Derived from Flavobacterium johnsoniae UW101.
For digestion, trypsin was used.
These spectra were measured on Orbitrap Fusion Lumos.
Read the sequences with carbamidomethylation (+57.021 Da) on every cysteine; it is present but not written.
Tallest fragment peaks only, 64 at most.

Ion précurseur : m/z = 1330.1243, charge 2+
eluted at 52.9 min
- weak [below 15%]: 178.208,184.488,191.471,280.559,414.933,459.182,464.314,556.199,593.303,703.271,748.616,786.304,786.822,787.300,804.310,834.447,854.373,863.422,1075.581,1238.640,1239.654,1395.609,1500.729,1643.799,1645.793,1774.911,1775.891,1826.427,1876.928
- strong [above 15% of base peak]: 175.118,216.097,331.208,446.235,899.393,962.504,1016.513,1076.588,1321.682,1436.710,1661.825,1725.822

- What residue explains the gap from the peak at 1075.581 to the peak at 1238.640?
  Gap of 163.059 observed, consistent with residue mass 163.063 for tyrosine (Y).

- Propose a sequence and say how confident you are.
  NTENNFTLPGADM(+15.99)YLGAQLFDGVR
Certainty: 90%
Alternatives: NTENNFTLP(+15.99)GADMYLGAQLFDGVR, 10%
These differ only in where the modification sits.

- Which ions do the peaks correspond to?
  1661.83 [y16-CH4SO], 331.21 [y3], 1725.82 [y16], 962.50 [y9], 1321.68 [y12-CH4SO], 175.12 [y1], 1436.71 [y13-CH4SO], 1076.59 [y10 isotope], 216.10 [b2], 446.24 [y4], 1075.58 [y10], 863.42 [y16^2], 1774.91 [y17-CH4SO], 1239.65 [y11 isotope], 459.18 [b4], 1238.64 [y11], 593.30 [y5], 834.45 [y7], 556.20 [b5-NH3], 703.27 [b6-NH3], 804.31 [b7-NH3]

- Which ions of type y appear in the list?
  y1, y3, y4, y5, y7, y9, y10, y11 and y16.

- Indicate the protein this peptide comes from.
  Porin (Fjoh_1779, A5FJ03), residues 99 to 122.

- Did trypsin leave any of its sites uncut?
  No, none.

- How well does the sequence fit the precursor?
  With a calculated m/z of 1330.1265, the error comes to -1.6 ppm.